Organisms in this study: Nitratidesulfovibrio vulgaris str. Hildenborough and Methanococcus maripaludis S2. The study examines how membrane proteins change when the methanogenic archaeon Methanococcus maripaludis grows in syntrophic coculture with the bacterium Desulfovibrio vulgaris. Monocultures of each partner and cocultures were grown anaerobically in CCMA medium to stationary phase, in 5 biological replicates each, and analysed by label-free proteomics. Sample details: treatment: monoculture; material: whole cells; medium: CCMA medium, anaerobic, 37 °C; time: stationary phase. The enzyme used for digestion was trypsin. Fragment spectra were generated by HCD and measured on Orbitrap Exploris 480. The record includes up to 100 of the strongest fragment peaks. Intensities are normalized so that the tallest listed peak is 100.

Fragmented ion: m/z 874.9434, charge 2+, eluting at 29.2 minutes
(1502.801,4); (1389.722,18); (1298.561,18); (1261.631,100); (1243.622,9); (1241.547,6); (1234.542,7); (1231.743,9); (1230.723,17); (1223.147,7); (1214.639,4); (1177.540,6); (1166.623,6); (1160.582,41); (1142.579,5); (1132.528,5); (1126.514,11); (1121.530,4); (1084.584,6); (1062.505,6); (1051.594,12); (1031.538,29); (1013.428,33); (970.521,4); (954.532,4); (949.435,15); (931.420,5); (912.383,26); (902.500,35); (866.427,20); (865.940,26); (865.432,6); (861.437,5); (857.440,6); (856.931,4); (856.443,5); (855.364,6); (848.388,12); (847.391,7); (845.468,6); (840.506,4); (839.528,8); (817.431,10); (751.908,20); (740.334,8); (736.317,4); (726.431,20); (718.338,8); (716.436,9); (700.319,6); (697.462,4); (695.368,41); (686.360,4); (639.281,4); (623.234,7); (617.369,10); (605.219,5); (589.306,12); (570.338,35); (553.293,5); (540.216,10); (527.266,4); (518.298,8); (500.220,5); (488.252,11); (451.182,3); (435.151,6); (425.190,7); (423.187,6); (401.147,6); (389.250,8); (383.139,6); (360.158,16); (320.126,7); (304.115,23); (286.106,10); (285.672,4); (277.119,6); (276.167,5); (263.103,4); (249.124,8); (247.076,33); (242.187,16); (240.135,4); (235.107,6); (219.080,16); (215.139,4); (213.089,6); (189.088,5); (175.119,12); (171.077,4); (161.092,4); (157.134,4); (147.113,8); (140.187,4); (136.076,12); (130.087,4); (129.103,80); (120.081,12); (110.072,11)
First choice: DMLKTEEGEVVEITR
Chance of being right: 0.99
Alternative assignments: -
Modifications: none; Chemical formula: C73H125N19O28S; Cleavages seen: 14 of 14; Taxon: Methanococcus maripaludis
Identified fragments: 175.12 [y1] | 215.14 [int(IT)] | 219.08 [a2] | 242.19 [int(LK)] | 247.08 [b2] | 276.17 [y2] | 360.16 [b3] | 389.25 [y3] | 488.25 [b4] | 518.30 [y4] | 589.31 [b5] | 617.37 [y5] | 686.36 [y12-H2O(2+)] | 695.37 [y12(2+)] | 716.44 [y6] | 718.34 [b6] | 751.91 [y13(2+)] | 817.43 [y14(2+)] | 845.47 [y7] | 847.39 [b7] | 865.94 [parent-H2O(2+)] | 866.43 [parent-NH3(2+)] | 902.50 [y8] | 1031.54 [y9] | 1132.53 [b10] | 1142.58 [y10-H2O] | 1160.58 [y10] | 1243.62 [y11-H2O] | 1261.63 [y11] | 1389.72 [y12] | 1502.80 [y13]
Likely also present: TSDFGDLTGDTVDM[Oxidation]MK [z=2] - 147.11 [y1] | 189.09 [b2] | 304.12 [b3] | 425.19 [y3] | 451.18 [b4] | 540.22 [y4] | 623.23 [b6] | 639.28 [y5] | 736.32 [b7] | 740.33 [y6] | 855.36 [y7] | 912.38 [y8] | 1013.43 [y9] | 1126.51 [y10] | 1241.55 [y11] | 1298.56 [y12]